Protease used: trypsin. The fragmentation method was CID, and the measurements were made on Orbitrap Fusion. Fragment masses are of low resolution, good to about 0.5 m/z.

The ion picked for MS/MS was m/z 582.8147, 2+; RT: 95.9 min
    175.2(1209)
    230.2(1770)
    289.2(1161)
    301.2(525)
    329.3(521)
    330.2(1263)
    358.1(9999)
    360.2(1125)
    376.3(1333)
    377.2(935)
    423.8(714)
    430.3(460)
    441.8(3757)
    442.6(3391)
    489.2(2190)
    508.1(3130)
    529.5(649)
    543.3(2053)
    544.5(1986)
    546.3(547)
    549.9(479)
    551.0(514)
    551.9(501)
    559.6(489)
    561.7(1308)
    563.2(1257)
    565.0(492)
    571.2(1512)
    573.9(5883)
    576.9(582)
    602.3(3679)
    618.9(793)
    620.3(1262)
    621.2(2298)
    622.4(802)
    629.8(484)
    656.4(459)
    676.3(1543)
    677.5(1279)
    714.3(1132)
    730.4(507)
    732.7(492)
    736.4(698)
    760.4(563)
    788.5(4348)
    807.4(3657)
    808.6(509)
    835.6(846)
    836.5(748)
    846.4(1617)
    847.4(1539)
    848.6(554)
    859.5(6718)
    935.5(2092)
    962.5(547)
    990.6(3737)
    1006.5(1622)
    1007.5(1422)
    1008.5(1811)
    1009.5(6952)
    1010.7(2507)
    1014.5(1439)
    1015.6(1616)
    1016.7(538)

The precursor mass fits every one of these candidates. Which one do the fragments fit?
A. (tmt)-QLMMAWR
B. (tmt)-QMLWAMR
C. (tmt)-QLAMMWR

The answer is B, (tmt)-QMLWAMR. Matching b and y ions: 6 for A, 11 for B and 4 for C.

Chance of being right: 0.99
Annotated peaks:
| m/z | ion |
|---|---|
| 358.1 | b1 |
| 859.5 | b5 |
| 573.9 | prec-18^2+ |
| 788.5 | b4 |
| 990.6 | b6 |
| 602.3 | b3 |
| 807.4 | y6 |
| 489.2 | b2 |
| 676.3 | y5 |
| 330.2 | a1 |
| 563.2 | y4 |
| 175.2 | y1 |
| 360.2 | y3-17 |
| 760.4 | a4 |
| 546.3 | y4-17 |
| 962.5 | a6 |
| 808.6 | y6 13C |